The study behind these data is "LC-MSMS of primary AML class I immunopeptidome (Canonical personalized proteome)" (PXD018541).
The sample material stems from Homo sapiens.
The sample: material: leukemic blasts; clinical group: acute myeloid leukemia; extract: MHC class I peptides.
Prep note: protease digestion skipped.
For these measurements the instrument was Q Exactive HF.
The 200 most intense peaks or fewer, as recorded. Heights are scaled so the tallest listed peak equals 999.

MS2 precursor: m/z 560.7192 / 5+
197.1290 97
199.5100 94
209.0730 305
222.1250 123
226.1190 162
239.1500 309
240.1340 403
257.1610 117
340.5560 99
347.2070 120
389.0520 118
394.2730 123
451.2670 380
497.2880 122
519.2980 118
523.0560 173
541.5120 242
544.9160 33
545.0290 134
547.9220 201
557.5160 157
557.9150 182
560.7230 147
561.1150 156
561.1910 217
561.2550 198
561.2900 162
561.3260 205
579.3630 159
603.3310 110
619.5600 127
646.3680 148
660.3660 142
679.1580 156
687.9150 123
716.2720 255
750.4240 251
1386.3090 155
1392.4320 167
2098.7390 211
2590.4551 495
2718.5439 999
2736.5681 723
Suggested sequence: KQKQNRPIPQWIRM[Oxidation]KTGNKIRY
P(correct): 60%
Next best: none of these [40%]
Measured neutral mass: 2798.560 Da
Fragment matches: 451.2670 (y3+), 579.3630 (y4+), 347.2070 (y5++), 750.4240 (y6+), 257.1610 (b2+), 239.1500 (b2-H2O+), 240.1340 (b2-NH3+), 547.9220 (precursor-CH4SO^5), 560.7230 (precursor^5)